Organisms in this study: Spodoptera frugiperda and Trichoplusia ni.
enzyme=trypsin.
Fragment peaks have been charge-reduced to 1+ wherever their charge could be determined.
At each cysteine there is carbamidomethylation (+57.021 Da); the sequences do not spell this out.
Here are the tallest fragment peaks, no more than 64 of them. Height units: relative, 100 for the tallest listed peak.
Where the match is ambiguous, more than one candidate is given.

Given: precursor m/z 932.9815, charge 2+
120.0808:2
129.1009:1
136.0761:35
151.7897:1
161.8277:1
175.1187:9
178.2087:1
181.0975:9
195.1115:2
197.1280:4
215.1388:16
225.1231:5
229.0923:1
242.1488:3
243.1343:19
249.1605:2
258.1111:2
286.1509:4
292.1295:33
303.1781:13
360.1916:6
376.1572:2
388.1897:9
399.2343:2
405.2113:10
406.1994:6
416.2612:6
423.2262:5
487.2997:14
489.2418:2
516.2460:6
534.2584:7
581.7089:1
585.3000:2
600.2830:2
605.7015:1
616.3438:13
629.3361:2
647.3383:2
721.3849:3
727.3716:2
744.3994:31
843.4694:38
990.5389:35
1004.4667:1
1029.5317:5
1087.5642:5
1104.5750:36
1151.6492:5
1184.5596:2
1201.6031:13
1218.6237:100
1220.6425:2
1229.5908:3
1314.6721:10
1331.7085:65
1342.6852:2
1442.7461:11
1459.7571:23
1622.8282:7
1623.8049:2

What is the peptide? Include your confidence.
ELYQLNNFVQEAIQR 99%

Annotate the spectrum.
  120.08 imm F
  136.08 imm Y
  175.12 y1
  215.14 a2
  225.12 b2-H2O
  229.09 internal NN
  242.15 internal QL
  243.13 b2
  258.11 internal QE
  286.15 y2-NH3
  292.13 internal YQ
  303.18 y2
  388.19 b3-H2O
  399.23 y3-NH3
  405.21 internal LYQ
  406.20 b3
  416.26 y3
  487.30 y4
  516.25 b4-H2O
  534.26 b4
  616.34 y5
  629.34 b5-H2O
  647.34 b5
  721.38 y12-H2O^2
  727.37 y6-NH3
  744.40 y6
  843.47 y7
  990.54 y8
  1087.56 y9-NH3
  1104.58 y9
  1201.60 y10-NH3
  1218.62 y10
  1314.67 y11-NH3
  1331.71 y11
  1442.75 y12-NH3
  1459.76 y12
  1622.83 y13